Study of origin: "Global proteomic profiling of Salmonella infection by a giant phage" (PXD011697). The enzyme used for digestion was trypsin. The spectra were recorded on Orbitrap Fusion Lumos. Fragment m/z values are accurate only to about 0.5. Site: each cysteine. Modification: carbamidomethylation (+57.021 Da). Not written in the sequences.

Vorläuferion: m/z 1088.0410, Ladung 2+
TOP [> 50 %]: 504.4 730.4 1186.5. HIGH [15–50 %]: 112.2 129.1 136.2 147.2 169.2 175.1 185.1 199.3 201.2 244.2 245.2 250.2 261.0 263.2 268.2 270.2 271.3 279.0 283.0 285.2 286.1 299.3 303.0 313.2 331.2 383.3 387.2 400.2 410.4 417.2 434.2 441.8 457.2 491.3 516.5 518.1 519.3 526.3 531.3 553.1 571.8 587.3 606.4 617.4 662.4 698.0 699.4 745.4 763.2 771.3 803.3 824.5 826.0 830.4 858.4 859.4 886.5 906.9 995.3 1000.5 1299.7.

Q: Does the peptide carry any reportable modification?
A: Yes, report oxidation on M1.

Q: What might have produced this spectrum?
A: M[Oxidation]DNGLDTIIGENGVLLSGGQR
How sure: 0.99

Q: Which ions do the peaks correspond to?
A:
175.1 → y1
263.2 → b2
285.2 → y2-H2O
303.0 → y2
400.2 → y4-NH3
417.2 → y4
434.2 → b4
504.4 → y5
617.4 → y6
730.4 → y7
745.4 → b7-H2O
763.2 → b7
858.4 → b8-H2O
859.4 → b8-NH3
886.5 → y9
1000.5 → y10
1186.5 → y12
1299.7 → y13